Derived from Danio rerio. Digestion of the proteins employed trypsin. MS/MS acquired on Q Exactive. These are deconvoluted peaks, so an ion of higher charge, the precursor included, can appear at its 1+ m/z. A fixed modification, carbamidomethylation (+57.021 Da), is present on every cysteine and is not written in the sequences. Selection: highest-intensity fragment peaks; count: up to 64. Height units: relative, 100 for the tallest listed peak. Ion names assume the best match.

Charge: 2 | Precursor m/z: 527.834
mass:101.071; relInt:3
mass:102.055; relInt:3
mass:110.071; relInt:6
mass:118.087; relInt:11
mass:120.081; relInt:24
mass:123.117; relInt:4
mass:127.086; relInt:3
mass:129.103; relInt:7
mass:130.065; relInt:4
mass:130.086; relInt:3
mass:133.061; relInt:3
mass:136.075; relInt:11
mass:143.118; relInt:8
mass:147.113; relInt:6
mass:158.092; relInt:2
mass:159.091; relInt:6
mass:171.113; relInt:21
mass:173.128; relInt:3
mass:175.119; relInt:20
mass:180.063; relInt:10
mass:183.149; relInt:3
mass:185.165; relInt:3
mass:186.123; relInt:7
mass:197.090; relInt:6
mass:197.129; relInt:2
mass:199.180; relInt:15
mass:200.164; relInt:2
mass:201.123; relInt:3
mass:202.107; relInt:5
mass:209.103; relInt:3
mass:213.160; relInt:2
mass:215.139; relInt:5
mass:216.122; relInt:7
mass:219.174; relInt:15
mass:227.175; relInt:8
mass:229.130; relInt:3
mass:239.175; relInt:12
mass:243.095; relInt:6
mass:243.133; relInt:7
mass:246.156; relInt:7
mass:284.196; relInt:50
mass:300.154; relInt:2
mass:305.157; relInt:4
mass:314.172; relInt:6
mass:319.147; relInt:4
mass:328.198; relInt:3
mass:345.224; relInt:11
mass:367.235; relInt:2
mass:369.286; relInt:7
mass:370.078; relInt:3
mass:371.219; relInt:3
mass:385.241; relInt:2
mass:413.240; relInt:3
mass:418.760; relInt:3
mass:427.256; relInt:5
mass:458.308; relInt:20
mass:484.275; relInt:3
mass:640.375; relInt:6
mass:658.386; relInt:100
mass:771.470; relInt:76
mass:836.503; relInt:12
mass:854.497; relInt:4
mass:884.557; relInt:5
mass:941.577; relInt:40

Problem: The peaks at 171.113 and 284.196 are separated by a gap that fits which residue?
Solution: Measured gap 113.083 versus residue mass 113.084: a match to leucine or isoleucine (L/I).

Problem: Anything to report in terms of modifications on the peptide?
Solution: No, nothing to report.

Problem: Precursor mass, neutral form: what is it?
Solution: It is 1053.653 Da, since (m/z − 1.00728) × 2 gives that value.

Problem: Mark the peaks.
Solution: 102.055 immonium E, 143.118 a(2), 158.092 y(1)-NH3, 171.113 b(2), 175.119 y(1), 185.165 int LV-CO, 199.180 int LL-CO, 213.160 int LV, 215.139 int LE-CO, 227.175 int LL, 229.130 y(2)-NH3, 243.133 int LE, 246.156 y(2), 284.196 b(3), 314.172 int LEA, 328.198 y(3)-NH3, 345.224 y(3), 413.240 int GLLE, 427.256 int LLEA, 458.308 y(4), 640.375 y(6)-H2O, 658.386 y(6), 771.470 y(7), 884.557 y(8), 941.577 y(9)

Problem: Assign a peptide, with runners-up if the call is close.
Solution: LGLLEALVAR
P(correct): 99%
Also possible: n/a

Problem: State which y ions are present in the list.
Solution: y1, y2, y3, y4, y6, y7, y8 and y9.

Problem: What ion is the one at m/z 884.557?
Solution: What appears at m/z 884.557 is y(8), namely the last 8 residues (LLEALVAR), charge 1+.

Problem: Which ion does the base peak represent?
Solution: m/z 658.386 represents y(6), namely the last 6 residues (EALVAR), charge 1+.